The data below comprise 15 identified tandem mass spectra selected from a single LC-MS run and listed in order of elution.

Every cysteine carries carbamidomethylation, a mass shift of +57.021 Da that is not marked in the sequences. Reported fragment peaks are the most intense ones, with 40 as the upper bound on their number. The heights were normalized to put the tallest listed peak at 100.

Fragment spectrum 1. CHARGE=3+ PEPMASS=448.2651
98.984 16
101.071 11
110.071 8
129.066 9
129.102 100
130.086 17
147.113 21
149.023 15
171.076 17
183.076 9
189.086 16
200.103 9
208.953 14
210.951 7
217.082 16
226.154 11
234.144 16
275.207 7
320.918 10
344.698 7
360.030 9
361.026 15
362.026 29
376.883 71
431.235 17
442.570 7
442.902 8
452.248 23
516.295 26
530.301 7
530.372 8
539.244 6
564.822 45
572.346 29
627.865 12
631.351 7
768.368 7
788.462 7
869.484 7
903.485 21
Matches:
- AQSREQLAALKK (prob. 0.90)
Mods: none | Molecular formula: C57H103N19O18 | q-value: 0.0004 | Organism: Homo sapiens
Peak labels: y1-H2O 129.102, y10(2+) 572.346, y1 147.113, y1-NH3 130.086, y11-NH3(2+) 627.865, immonium Q 101.071, b2 200.103, b2-NH3 183.076, y2 275.207

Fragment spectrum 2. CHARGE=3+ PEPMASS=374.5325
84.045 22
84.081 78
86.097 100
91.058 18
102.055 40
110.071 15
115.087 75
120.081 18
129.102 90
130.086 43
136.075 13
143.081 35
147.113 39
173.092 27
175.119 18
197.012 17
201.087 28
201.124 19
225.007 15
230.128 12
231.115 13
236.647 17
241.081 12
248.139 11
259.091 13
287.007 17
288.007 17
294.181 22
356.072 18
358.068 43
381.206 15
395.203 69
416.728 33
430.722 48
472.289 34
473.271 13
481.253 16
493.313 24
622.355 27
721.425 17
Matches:
- AAEEVEAKFK (prob. 0.99)
Mods: none | Molecular formula: C50H80N12O17 | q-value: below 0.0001
Peak labels: y1-H2O 129.102, immonium K-NH3 84.081, a2 115.087, y1-NH3 130.086, immonium E 102.055, y1 147.113, b2 143.081, y7-H2O(2+) 416.728, y5 622.355, y4 493.313, y2 294.181, immonium E-H2O 84.045, immonium F 120.081, y6 721.425, y8-H2O(2+) 481.253

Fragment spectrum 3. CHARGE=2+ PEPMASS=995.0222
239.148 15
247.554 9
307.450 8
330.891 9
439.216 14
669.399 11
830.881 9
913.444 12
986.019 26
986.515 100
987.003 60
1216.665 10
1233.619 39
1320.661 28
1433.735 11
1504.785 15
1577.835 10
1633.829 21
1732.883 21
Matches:
- QKVEALSPGDRQQIYEK (prob. 0.90)
Mods: none | Molecular formula: C86H141N25O29 | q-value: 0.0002 | Organism: Homo sapiens
Peak labels: parent-NH3(2+) 986.515, y10 1233.619, y11 1320.661, parent-H2O(2+) 986.019, y15 1732.883, y14 1633.829, b2-H2O 239.148, y13 1504.785, y3 439.216, b16-NH3(2+) 913.444, b6 669.399, y12 1433.735

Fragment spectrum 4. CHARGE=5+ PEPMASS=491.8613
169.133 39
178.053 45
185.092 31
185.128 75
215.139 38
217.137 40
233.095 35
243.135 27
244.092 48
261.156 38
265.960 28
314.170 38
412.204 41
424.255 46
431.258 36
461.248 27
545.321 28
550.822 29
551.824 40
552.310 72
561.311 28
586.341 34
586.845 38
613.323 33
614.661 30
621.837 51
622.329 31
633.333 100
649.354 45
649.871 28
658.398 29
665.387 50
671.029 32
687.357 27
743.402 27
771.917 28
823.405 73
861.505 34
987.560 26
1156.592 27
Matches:
- AIEMLGGELGSKIPVHPNDHVNK (prob. 0.90)
Mods: none | Molecular formula: C107H175N31O33S | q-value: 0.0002 | Organism: Homo sapiens
Peak labels: y18(3+) 633.333, b2 185.128, y7 823.405, y15(3+) 552.310, int GGE 244.092, y7(2+) 412.204, b3 314.170, y2 261.156, y19(3+) 671.029, y10 1156.592

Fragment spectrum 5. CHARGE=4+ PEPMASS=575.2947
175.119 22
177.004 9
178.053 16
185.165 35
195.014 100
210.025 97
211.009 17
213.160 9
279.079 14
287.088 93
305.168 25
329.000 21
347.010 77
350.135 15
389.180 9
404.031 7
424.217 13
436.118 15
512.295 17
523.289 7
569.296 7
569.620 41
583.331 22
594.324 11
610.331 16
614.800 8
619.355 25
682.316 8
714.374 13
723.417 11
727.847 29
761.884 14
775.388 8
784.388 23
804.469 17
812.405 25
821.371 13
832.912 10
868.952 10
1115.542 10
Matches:
- IVGEYLTGMHHQQPIAVGGYK (prob. 0.90)
Mods: none | Molecular formula: C104H160N28O29S | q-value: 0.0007
Peak labels: a2 185.165, y15(2+) 812.405, y8 804.469, y14(2+) 761.884, y4 424.217, y6 594.324, y16(2+) 868.952, b2 213.160, y5 523.289

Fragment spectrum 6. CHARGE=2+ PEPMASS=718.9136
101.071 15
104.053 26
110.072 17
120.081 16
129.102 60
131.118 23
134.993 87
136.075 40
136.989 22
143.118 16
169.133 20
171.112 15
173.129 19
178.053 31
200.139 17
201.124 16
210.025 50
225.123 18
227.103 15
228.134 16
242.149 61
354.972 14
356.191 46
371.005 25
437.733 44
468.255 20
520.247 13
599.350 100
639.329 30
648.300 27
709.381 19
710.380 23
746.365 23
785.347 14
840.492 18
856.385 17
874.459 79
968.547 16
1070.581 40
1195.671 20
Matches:
- LQNLQLQPGNAKL (prob. 0.90)
Mods: none | Molecular formula: C63H109N19O19 | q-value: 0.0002 | Organism: Homo sapiens
Peak labels: y6 599.350, b2 242.149, b3 356.191, y7-NH3 710.380, int PGNAK 468.255, y11 1195.671, b2-NH3 225.123, y8 840.492, y9 968.547, immonium Q 101.071
Probably mixed in: MGGEAPELALDPVPQDASTKK, charge 3, m/z 718.70; its peaks: b8 785.347, b9 856.385, y8 874.459, y10 1070.581

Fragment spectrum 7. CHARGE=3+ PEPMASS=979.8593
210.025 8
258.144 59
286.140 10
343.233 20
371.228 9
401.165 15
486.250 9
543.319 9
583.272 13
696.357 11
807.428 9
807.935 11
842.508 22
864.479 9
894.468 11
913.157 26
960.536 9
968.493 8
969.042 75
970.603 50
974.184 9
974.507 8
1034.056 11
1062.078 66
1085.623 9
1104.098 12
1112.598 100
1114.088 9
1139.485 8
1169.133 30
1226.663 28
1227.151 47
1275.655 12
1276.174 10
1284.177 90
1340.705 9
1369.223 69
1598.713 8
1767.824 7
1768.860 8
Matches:
- TVGIDDLTGEPLIQREDDKPETVIKR (prob. 0.90)
Mods: none | Molecular formula: C126H213N35O45 | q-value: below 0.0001
Peak labels: y19(2+) 1112.598, y22(2+) 1284.177, y16(2+) 969.042, y24(2+) 1369.223, y18(2+) 1062.078, b3 258.144, y8 970.603, y20(2+) 1169.133, y21(2+) 1226.663, y7 842.508, a4 343.233, int GIDD 401.165, b6-H2O 583.272, y22-NH3(2+) 1275.655, y19-NH3(2+) 1104.098, b7-H2O 696.357, y13(2+) isotope 807.935, int GID 286.140, parent-NH3(3+) 974.184, b4 371.228, y23(2+) 1340.705, b5 486.250, y13(2+) 807.428, y9(2+) 543.319, y16-NH3(2+) 960.536, y9 1085.623

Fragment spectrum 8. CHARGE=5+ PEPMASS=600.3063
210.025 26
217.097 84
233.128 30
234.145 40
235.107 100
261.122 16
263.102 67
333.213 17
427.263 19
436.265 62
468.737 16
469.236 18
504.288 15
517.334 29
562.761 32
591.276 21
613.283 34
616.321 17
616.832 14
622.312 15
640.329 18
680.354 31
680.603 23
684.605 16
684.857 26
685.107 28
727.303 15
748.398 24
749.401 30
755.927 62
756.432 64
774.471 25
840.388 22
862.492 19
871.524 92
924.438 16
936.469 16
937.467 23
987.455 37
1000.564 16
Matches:
- FDPYEHEALFHTPVEGKEPGTVALVSK (prob. 0.90)
Mods: none | Molecular formula: C138H205N33O42 | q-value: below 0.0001
Peak labels: a2 235.107, y9 871.524, b2 263.102, y15(2+) isotope 756.432, y9(2+) 436.265, y15(2+) 755.927, y2 234.145, int PY-CO 233.128, y5 517.334, y8 774.471, y9-H2O(2+) 427.263, int PVEGKE 640.329, y3 333.213, int PY 261.122, y10 1000.564, y15(3+) 504.288, int PYEHEA 727.303

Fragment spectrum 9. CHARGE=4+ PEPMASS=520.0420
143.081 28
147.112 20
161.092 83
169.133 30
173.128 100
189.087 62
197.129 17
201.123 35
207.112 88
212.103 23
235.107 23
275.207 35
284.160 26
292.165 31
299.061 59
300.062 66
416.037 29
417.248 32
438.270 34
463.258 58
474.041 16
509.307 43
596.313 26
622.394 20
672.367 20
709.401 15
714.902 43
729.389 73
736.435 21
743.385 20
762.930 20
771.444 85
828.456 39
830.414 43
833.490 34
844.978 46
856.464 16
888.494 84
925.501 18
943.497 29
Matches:
- TSLSFLNRPDLPNLAYKK (prob. 0.99)
Mods: none | Molecular formula: C95H153N25O27 | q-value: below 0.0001 | Organism: Homo sapiens
Peak labels: int SL-CO 173.128, int SF-CO 207.112, y13(2+) 771.444, y15(2+) 888.494, a2 161.092, b2 189.087, y14(2+) 844.978, y12(2+) 714.902, y4 509.307, y2 275.207, int SL 201.123, y7 833.490, y3 438.270, y7(2+) 417.248, int YK 292.165, b3-H2O 284.160, int PN 212.103, int SF 235.107, y6 736.435, y1 147.112, y13-NH3(2+) 762.930, y5 622.394

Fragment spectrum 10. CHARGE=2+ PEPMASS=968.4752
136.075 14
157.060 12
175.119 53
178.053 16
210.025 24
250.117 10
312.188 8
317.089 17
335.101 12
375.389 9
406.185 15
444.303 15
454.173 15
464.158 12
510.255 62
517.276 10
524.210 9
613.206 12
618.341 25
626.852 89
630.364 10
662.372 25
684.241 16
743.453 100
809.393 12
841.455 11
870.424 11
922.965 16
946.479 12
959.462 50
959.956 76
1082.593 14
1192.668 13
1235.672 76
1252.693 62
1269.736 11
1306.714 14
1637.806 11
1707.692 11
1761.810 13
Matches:
- CSSFMAPPVTDLGELRR (prob. 0.90)
Mods: only the fixed ones | Molecular formula: C82H134N24O26S2 | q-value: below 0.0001 | Organism: Homo sapiens
Peak labels: y6 743.453, y11(2+) 626.852, parent-NH3(2+) 959.956, y11-NH3 1235.672, int PPVTD 510.255, y11 1252.693, y1 175.119, parent-H2O(2+) 959.462, y11-NH3(2+) 618.341, y12(2+) 662.372, b3-H2O 317.089, b6 684.241, y3 444.303, y12-NH3 1306.714, b16 1761.810, b3 335.101, b4-H2O 464.158, b5 613.206, y7-NH3 841.455, y5 630.364

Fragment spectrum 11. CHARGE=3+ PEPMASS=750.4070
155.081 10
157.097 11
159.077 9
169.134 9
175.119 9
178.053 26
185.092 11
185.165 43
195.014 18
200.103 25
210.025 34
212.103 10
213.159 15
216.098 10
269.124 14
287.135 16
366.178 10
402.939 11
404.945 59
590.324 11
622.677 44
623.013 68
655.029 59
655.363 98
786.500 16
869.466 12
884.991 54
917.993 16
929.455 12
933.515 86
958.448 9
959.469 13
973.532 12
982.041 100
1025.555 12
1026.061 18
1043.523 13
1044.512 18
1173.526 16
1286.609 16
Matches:
- AGASPPPVSELDRADAWLLRK (prob. 0.90)
Mods: none | Molecular formula: C100H161N29O30 | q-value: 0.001
Peak labels: y17(2+) 982.041, y16(2+) 933.515, y15(2+) 884.991, b3 200.103, y18(2+) isotope 1026.061, b4 287.135, y6 786.500, b4-H2O 269.124, y18(2+) 1025.555, y17-NH3(2+) 973.532, b5-H2O 366.178, int GAS 216.098

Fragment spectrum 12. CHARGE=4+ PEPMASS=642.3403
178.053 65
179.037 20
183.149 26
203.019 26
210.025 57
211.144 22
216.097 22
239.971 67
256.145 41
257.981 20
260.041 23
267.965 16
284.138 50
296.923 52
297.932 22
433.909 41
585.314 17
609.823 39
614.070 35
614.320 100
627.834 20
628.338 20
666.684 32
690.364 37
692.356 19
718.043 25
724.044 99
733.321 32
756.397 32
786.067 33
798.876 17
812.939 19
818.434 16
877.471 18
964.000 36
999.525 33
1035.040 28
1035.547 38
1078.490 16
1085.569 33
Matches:
- IPWTAASSQLKEHFAQFGHVRR (prob. 0.90)
Mods: none | Molecular formula: C117H176N36O30 | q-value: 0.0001 | Organism: Homo sapiens
Peak labels: y21(4+) isotope 614.320, y19(3+) 724.044, y18(2+) isotope 1035.547, y18(3+) 690.364, y16(2+) 964.000, y21(4+) 614.070, y17(2+) 999.525, y19(2+) 1085.569, y20(3+) 786.067, y17(3+) 666.684, y12(2+) 756.397, y18(2+) 1035.040, a2 183.149, b2 211.144, y10(2+) isotope 628.338, y10(2+) 627.834, y13(2+) 812.939, y11(2+) 692.356, y21(3+) 818.434

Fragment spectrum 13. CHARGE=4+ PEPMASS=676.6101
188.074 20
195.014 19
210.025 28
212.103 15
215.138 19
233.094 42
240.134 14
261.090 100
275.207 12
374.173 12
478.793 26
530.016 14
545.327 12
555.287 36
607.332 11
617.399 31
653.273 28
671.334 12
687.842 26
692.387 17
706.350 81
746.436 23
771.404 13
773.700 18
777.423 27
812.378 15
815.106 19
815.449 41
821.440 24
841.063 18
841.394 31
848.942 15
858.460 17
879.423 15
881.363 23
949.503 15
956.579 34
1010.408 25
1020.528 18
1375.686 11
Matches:
- MELPDYRQWKIEGTPLETIQKK (prob. 0.90)
Mods: none | Molecular formula: C122H195N31O36S | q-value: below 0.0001 | Organism: Homo sapiens
Peak labels: b2 261.090, a2 233.094, y8 956.579, y5 617.399, y19(3+) 777.423, y8(2+) 478.793, y6 746.436, y20(3+) 815.106, y2 275.207, b3 374.173
Probably mixed in: DRYMSPMEAQEFGILDK, charge 3, m/z 677.32; its peaks: y5 545.327, b5 653.273, y7 821.440, b7 881.363, y8 949.503, b8 1010.408, y9 1020.528

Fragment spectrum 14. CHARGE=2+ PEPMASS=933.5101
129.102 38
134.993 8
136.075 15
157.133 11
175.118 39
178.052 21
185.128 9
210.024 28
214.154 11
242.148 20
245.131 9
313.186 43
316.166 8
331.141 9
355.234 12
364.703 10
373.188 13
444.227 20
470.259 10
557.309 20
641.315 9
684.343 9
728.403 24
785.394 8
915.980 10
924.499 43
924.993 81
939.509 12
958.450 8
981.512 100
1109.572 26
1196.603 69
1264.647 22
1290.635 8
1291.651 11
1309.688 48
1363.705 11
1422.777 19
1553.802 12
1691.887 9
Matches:
- ALQMLLSQPVTYQAFR (prob. 0.90)
Mods: none | Molecular formula: C85H136N22O23S
Peak labels: y8 981.512, parent-NH3(2+) 924.993, y10 1196.603, y11 1309.688, parent-H2O(2+) 924.499, b3 313.186, y1 175.118, y9 1109.572, b5 557.309, b4 444.227, int LQ 242.148, y12 1422.777, immonium Y 136.075, int LQM 373.188, y13 1553.802, a2 157.133, int LQ-CO 214.154, y5 684.343, int ML 245.131, b2 185.128, b15 1691.887, y6 785.394

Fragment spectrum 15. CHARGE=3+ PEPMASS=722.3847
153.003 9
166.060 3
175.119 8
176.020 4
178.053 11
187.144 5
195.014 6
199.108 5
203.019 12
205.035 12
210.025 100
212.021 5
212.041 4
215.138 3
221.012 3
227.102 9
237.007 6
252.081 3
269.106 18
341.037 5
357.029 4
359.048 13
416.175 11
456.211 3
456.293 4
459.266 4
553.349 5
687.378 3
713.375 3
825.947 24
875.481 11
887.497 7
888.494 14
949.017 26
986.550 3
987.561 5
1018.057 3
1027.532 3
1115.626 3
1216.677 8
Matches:
- MHFVPWLARPIFPPWDR (prob. 0.90)
Mods: none | Molecular formula: C107H149N27O20S | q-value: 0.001 | Organism: Homo sapiens
Peak labels: y15(2+) 949.017, y13(2+) 825.947, b2 269.106, b3 416.175, y14(2+) 875.481, y1 175.119, y8 1027.532

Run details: Species in the dataset: Homo sapiens and Mus musculus. The proteins underwent trypsin digestion. These spectra were measured on Q Exactive.